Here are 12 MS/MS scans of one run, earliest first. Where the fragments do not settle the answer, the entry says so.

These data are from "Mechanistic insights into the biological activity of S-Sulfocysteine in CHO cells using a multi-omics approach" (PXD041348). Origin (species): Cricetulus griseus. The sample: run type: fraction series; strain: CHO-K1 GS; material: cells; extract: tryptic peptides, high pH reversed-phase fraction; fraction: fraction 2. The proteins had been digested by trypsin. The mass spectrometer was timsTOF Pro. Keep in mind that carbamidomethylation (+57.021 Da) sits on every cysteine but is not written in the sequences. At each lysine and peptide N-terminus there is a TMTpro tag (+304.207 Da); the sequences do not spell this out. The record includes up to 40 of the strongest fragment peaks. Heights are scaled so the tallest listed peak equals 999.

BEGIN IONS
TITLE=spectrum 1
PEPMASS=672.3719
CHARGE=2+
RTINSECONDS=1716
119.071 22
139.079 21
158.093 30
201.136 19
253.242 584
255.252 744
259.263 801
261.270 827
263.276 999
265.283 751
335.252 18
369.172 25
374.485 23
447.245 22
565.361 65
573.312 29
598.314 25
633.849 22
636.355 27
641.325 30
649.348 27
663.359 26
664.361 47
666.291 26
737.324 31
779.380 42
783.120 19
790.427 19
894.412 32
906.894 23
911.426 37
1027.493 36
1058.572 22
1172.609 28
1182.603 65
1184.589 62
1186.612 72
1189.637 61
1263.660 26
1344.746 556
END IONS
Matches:
1) SGSQDNK (0.25)
Measured neutral mass: 1342.729 Da
What each peak is:
565.361 → y(2)
664.361 → b(4)
779.380 → b(5)
663.359 → p-18^2
790.427 → y(4)-18

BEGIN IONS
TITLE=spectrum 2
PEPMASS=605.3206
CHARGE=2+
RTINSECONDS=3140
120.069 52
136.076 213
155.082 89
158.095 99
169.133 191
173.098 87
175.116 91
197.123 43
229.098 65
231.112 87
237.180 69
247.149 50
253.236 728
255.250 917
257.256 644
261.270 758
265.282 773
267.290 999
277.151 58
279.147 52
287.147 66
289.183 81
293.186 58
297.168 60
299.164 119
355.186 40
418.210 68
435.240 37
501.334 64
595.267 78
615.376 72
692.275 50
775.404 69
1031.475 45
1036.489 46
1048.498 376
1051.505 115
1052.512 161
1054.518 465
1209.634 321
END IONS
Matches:
1) PVNCPYR (0.50)
Measured neutral mass: 1208.627 Da
What each peak is:
1209.634 → p
136.076 → Y immonium
158.095 → y(1)-17
175.116 → y(1)
595.267 → y(4)
615.376 → b(3)
775.404 → b(4)
418.210 → y(3)-17
501.334 → b(2)
692.275 → y(5)-17
435.240 → y(3)

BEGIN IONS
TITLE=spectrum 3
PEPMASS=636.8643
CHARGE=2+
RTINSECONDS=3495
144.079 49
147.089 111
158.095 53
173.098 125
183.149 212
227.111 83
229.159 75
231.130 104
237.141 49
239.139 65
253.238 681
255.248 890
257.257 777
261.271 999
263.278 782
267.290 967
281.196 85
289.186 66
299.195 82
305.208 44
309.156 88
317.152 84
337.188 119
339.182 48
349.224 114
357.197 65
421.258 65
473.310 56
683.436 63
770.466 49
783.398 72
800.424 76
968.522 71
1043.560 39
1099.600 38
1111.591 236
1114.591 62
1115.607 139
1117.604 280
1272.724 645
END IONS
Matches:
1) PAPLSAEQR (0.60)
Measured neutral mass: 1271.714 Da
What each peak is:
1272.724 → p
800.424 → y(7)
783.398 → y(7)-17
683.436 → b(4)
473.310 → b(2)
158.095 → y(1)-17
770.466 → b(5)

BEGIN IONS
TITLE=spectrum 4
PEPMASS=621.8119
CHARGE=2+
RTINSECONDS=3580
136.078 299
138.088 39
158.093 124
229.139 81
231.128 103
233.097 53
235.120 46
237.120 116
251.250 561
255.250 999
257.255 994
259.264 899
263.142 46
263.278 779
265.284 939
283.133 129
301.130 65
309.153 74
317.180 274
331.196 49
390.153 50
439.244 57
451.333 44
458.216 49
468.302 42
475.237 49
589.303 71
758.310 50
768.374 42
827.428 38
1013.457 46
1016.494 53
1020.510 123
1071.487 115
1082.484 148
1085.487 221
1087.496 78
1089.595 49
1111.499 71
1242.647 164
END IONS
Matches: unassigned
Measured neutral mass: 1241.609 Da

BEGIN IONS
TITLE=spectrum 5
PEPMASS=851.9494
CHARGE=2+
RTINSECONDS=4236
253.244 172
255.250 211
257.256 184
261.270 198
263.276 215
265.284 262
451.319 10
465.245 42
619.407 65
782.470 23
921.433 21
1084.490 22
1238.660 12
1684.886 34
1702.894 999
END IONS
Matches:
1) CPETEYPAK (0.90)
PTMs: only the fixed ones
Chemical formula: C63[13C]14H121N13[15N]4O23S
Precursor mass error: -3.0 ppm
Intensity explained: 48%
Bonds covered: 4 of 8
Measured neutral mass: 1701.884 Da
What each peak is:
1702.894 → p
619.407 → y(3)
465.245 → b(1)
782.470 → y(4)
1084.490 → b(6)
921.433 → b(5)
1238.660 → y(8)
451.319 → y(1)

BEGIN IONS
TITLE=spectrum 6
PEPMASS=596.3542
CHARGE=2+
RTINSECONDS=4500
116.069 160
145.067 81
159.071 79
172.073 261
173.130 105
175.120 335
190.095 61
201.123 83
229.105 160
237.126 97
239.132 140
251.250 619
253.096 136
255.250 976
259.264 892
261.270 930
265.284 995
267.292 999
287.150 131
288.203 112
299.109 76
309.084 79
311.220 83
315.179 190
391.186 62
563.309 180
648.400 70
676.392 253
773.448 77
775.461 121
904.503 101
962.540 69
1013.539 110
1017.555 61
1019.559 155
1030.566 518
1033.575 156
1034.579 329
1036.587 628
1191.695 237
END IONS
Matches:
1) NGSLVEIR (0.90)
PTMs: only the fixed ones
Chemical formula: C45[13C]7H91N13[15N]2O16
Precursor mass error: -0.4 ppm
Intensity explained: 14%
Bonds covered: 6 of 7
Measured neutral mass: 1190.694 Da
What each peak is:
175.120 → y(1)
676.392 → b(4)
1191.695 → p
563.309 → b(3)
775.461 → b(5)
288.203 → y(2)
904.503 → b(6)
773.448 → y(7)
648.400 → a(4)

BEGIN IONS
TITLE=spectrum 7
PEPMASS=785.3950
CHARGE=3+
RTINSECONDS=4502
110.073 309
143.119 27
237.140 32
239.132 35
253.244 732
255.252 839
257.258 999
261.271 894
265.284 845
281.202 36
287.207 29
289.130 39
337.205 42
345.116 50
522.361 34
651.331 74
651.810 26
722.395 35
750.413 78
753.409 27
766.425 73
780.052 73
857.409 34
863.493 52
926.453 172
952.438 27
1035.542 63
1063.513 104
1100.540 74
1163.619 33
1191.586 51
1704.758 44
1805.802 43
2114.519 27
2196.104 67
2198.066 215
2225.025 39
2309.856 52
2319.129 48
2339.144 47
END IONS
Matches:
1) SVCVLGDQQHCDEAK (0.98)
PTMs: only the fixed ones
Chemical formula: C85[13C]14H162N24[15N]4O33S2
Precursor mass error: -0.8 ppm
Intensity explained: 16%
Bonds covered: 9 of 14
Measured neutral mass: 2353.163 Da
What each peak is:
110.073 → H immonium
926.453 → y(5)
1063.513 → y(6)
750.413 → b(4)
766.425 → y(4)
1035.542 → b(7)
863.493 → b(5)
1191.586 → y(7)
522.361 → y(2)
1163.619 → b(8)
952.438 → b(14)^2
651.810 → y(8)-17^2

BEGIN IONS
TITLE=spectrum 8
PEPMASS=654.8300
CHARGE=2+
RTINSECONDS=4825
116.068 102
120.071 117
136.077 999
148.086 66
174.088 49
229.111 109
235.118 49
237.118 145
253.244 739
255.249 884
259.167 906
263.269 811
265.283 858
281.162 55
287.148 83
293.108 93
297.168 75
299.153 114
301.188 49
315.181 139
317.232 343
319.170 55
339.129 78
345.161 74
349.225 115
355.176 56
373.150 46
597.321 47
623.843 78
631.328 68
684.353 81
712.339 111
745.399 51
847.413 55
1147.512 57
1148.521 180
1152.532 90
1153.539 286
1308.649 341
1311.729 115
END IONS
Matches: unknown
Measured neutral mass: 1307.645 Da

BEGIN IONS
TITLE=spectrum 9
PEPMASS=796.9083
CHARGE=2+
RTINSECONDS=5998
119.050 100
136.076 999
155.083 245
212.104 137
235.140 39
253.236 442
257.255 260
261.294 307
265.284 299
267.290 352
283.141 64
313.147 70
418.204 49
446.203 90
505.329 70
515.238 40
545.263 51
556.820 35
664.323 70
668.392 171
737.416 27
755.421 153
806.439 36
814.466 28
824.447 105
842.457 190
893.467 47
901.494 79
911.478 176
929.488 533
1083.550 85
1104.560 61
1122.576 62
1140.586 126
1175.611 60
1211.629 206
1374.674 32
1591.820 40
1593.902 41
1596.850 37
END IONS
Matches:
1) SLYSSSPGGAYVT (0.99)
PTMs: only the fixed ones
Chemical formula: C65[13C]7H110N14[15N]2O24
Precursor mass error: -2.1 ppm
Intensity explained: 61%
Bonds covered: 9 of 12
Protein match: Vimentin (VIM, P48670)
Protein positions: 33-45
Measured neutral mass: 1591.802 Da
What each peak is:
136.076 → Y immonium
929.488 → b(6)
155.083 → int. PG
1211.629 → b(10)
842.457 → b(5)
911.478 → b(6)-18
668.392 → b(3)
755.421 → b(4)
212.104 → int. PGG
1140.586 → b(9)
824.447 → b(5)-18
446.203 → int. PGGAY
1083.550 → b(8)
901.494 → a(6)
664.323 → y(7)
505.329 → b(2)
283.141 → int. PGGA
1122.576 → b(9)-18
1374.674 → b(11)
814.466 → a(5)
737.416 → b(4)-18

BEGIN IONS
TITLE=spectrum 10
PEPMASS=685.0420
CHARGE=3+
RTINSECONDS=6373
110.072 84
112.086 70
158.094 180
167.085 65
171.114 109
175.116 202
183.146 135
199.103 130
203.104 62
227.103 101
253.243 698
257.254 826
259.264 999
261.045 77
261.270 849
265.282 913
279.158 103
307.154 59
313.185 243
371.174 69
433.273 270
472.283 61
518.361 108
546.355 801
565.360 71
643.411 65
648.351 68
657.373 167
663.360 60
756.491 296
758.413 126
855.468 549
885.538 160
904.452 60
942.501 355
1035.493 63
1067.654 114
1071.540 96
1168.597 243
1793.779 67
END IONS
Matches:
1) QLPLEPESPTGQISPR (0.99)
PTMs: only the fixed ones
Chemical formula: C84[13C]7H150N22[15N]2O29
Precursor mass error: -6.5 ppm
Intensity explained: 38%
Bonds covered: 12 of 15
Protein match: MAP7 domain-containing protein 1 isoform X2 (Map7d1, A0A9J7FCK6)
Protein positions: 65-80
Measured neutral mass: 2052.104 Da
What each peak is:
546.355 → b(2)
855.468 → y(8)
942.501 → y(9)
756.491 → b(4)
433.273 → b(1)
1168.597 → y(11)
175.116 → y(1)
158.094 → y(1)-17
657.373 → y(6)
885.538 → b(5)
758.413 → y(7)
518.361 → a(2)
1071.540 → y(10)
112.086 → R-17 immonium
643.411 → b(3)
472.283 → y(4)

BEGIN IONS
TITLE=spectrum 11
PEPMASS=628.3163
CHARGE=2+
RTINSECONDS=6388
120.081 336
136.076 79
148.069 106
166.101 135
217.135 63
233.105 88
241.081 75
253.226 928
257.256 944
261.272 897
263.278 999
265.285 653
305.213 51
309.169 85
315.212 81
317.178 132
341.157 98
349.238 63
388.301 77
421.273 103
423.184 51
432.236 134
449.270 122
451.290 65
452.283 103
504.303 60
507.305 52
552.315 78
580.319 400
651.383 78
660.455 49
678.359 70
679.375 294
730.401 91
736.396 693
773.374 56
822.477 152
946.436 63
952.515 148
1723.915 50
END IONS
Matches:
1) GSMVGPFQE (0.95)
PTMs: only the fixed ones
Chemical formula: C49[13C]7H87N11[15N]2O17S
Precursor mass error: -4.7 ppm
Intensity explained: 25%
Bonds covered: 5 of 8
Measured neutral mass: 1254.618 Da
What each peak is:
736.396 → b(5)
580.319 → b(3)
120.081 → F immonium
679.375 → b(4)
449.270 → b(2)
421.273 → a(2)
552.315 → a(3)
651.383 → a(4)
423.184 → y(3)
305.213 → tag ion

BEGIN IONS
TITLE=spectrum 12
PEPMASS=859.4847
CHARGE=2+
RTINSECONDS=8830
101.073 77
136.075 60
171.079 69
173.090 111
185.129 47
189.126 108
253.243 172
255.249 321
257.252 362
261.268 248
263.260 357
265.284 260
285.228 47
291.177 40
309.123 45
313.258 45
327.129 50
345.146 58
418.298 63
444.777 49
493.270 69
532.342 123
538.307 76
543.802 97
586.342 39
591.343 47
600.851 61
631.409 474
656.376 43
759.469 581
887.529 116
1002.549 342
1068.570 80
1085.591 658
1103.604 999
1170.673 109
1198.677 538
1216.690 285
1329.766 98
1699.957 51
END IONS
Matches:
1) IGGVQQDTILAEGL (0.99)
PTMs: only the fixed ones
Chemical formula: C69[13C]7H129N17[15N]2O25
Precursor mass error: -2.0 ppm
Intensity explained: 59%
Bonds covered: 10 of 13
Protein match: Prohibitin (Phb2, A0A8C2QFN4)
Protein positions: 55-68
Measured neutral mass: 1716.955 Da
What each peak is:
1103.604 → b(8)
1085.591 → b(8)-18
759.469 → b(5)
1198.677 → b(9)-18
631.409 → b(4)
1002.549 → b(7)
1216.690 → b(9)
532.342 → b(3)
887.529 → b(6)
189.126 → y(2)
1329.766 → b(10)
418.298 → b(1)
185.129 → int. LA